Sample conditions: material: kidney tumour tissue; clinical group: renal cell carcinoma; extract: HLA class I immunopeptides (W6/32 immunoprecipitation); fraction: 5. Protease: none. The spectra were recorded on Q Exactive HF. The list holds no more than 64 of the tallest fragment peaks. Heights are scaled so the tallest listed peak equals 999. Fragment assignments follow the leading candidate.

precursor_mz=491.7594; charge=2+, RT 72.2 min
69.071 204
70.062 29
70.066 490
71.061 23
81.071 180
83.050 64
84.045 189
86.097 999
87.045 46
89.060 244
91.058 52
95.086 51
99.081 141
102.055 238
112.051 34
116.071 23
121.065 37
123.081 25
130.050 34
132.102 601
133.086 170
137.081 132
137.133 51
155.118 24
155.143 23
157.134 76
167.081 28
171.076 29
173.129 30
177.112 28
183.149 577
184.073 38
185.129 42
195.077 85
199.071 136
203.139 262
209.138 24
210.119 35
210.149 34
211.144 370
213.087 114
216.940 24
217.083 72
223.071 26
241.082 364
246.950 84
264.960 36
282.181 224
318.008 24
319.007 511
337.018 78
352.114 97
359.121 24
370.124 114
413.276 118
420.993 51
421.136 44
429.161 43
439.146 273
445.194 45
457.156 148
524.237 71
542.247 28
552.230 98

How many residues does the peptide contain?
9 residues long.

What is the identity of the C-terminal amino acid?
The residue is leucine or isoleucine (L/I).

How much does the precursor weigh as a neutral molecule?
Evaluating 2 × (m/z − 1.00728) gives 981.504 Da.

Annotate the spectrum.
70.066 -> immonium P | 84.045 -> a1 | 86.097 -> immonium L/I | 102.055 -> immonium E | 132.102 -> y1 | 183.149 -> internal IP-28 | 185.129 -> y2-18 | 199.071 -> internal ES-18 | 203.139 -> y2 | 211.144 -> internal IP | 213.087 -> a2 | 217.083 -> internal ES | 223.071 -> b2-18 | 241.082 -> b2 | 282.181 -> internal PIA | 352.114 -> b3-18 | 370.124 -> b3 | 413.276 -> y4 | 429.161 -> a4 | 439.146 -> b4-18 | 457.156 -> b4 | 552.230 -> b5-18

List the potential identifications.
[-17.0265]-QEESIPIAL [firm, 99%]

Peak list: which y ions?
y1, y2 and y4.

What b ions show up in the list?
b2, b3 and b4.